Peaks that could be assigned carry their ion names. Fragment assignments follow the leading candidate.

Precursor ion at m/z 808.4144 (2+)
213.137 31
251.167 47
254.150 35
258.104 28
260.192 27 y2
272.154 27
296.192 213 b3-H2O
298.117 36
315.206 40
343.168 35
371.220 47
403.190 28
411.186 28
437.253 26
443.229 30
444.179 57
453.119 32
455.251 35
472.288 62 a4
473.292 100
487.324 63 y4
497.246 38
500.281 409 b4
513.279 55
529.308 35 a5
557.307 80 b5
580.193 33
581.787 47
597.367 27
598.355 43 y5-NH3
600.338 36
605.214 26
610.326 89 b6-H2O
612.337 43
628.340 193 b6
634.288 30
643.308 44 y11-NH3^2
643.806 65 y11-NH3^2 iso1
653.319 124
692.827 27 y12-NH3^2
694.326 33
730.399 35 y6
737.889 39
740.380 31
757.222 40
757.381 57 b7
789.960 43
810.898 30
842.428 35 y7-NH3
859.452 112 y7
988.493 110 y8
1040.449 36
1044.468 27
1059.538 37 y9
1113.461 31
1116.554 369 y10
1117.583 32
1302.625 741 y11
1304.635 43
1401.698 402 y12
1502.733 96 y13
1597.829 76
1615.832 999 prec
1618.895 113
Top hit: LTVWGAEEDQNLLK - 99%
Modified residues: none
Chemical formula: C72H114N18O24
Mass error: -6.9 ppm
Intensity explained: 72%
Cleavages seen: 10 of 13
Order not shown by the fragments: D9-Q10, N11-L12, L13-K14

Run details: Protease for the digest: trypsin.